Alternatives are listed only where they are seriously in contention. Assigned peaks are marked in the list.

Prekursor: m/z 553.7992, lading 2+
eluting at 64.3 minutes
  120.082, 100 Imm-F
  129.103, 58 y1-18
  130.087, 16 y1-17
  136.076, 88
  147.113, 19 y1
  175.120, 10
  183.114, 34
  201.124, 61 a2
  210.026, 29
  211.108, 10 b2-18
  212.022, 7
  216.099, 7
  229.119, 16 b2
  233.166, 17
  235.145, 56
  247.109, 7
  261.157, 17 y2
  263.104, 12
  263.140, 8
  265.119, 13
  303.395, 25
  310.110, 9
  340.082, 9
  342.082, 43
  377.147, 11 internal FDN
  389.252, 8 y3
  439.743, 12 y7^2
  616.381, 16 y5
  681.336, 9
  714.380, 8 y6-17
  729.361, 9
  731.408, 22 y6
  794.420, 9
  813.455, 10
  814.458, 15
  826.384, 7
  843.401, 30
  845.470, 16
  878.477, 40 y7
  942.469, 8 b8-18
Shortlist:
1) EVFDNLKNK, probability 99%
Formula: C49H79N13O16
Calculated mass: 1105.5768 Da
Precursor error: +6.4 ppm
Explained intensity: 47%
Bonds covered: 6 of 8
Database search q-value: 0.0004
Residues the ladder does not order: E1-V2, N5-L6

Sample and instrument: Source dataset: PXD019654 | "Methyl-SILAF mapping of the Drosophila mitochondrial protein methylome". The biological source of the sample is Drosophila melanogaster. Proteins were digested with trypsin. Frag. method: HCD.